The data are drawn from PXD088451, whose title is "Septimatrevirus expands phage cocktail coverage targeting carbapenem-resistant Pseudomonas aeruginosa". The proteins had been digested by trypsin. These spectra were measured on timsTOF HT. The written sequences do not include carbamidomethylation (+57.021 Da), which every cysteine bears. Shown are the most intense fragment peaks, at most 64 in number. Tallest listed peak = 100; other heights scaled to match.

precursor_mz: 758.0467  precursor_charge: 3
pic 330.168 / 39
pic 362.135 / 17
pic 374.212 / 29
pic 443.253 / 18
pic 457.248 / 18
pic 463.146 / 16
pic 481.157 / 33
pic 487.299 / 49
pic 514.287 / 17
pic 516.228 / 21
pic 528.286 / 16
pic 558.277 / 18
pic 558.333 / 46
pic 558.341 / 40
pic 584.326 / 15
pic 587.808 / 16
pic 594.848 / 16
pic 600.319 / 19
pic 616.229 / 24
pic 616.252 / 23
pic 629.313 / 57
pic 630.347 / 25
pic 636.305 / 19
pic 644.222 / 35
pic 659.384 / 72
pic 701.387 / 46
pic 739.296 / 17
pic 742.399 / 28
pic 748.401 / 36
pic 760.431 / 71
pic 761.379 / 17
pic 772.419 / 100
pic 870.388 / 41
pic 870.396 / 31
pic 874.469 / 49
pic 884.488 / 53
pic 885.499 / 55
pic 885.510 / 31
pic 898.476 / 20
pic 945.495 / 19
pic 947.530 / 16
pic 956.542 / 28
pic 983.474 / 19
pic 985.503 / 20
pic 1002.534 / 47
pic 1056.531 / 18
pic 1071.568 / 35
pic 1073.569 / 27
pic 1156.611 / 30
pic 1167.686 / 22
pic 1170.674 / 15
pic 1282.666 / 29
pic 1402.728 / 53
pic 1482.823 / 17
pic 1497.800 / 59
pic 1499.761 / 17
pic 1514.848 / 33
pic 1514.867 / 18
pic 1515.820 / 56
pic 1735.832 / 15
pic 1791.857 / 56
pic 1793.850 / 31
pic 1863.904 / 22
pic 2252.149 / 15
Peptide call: SDYDYLLLDTAGANTTALAQR (99%)
Mass error: +7.2 ppm
Bond coverage: 14 of 20
Measured neutral mass: 2271.118 Da
Order not shown by the fragments: S1-D4, G12-A13, A19-R21
Peak labels: 374.212 is y3, 487.299 is y4, 558.333 is y5, 659.384 is y6, 760.431 is y7, 874.469 is y8, 1002.534 is y10, 1073.569 is y11, 587.808 is y12++, 1402.728 is y14, 1515.820 is y15, 481.157 is b4, 644.222 is b5, 870.388 is b7, 983.474 is b8, 985.503 is y10-NH3, 528.286 is y11-H2O++, 1156.611 is y12-H2O, 1497.800 is y15-H2O, 463.146 is b4-H2O, 739.296 is b6-H2O, 616.229 is a5
Probable second peptide in the scan: SELIDAIAASADIPK, charge 2, m/z 757.41; its peaks: 330.168 is b3, 443.253 is b4, 558.277 is b5, 629.313 is b6, 630.347 is y6, 701.387 is y7, 742.399 is b7, 772.419 is y8, 885.499 is y9, 956.542 is y10, 1071.568 is y11